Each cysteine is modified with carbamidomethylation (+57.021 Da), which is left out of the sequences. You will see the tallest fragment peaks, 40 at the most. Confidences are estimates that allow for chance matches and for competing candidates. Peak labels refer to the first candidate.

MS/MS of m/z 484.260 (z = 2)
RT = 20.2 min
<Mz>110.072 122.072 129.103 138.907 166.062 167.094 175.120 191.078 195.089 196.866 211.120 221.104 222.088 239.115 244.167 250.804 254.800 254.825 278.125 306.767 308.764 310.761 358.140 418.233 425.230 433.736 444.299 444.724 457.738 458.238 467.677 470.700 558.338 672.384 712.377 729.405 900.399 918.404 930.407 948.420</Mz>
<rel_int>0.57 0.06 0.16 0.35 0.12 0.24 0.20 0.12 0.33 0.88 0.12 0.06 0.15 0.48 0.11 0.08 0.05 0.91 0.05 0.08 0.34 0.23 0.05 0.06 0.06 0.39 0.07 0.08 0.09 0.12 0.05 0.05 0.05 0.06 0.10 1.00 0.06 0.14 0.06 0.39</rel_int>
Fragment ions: 110.072 [immonium H] | 175.120 [y(1)+] | 211.120 [a(2)+] | 221.104 [b(2)-H2O+] | 239.115 [b(2)+] | 278.125 [b(3)-H2O+] | 433.736 [y(8)++] | 444.299 [y(4)+] | 558.338 [y(5)+] | 672.384 [y(6)+] | 712.377 [y(7)-NH3+] | 729.405 [y(7)+]
What it could be:
#1 THGNNGLVR (near certain)
Modified residues: none; Formula: C39H66N16O13; Matched intensity: 36%; Cleavages seen: 6 of 8; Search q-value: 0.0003; Species: Candida albicans; Neutral mass: 966.505 Da; Order not shown by the fragments: G6-V8

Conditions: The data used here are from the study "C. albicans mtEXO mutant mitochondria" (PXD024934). Derived from Candida albicans. Sample details: material: isolated mitochondria; extract: FASP trypsin digest. The protease used was trypsin. Run on LTQ Orbitrap Elite, fragmented with HCD.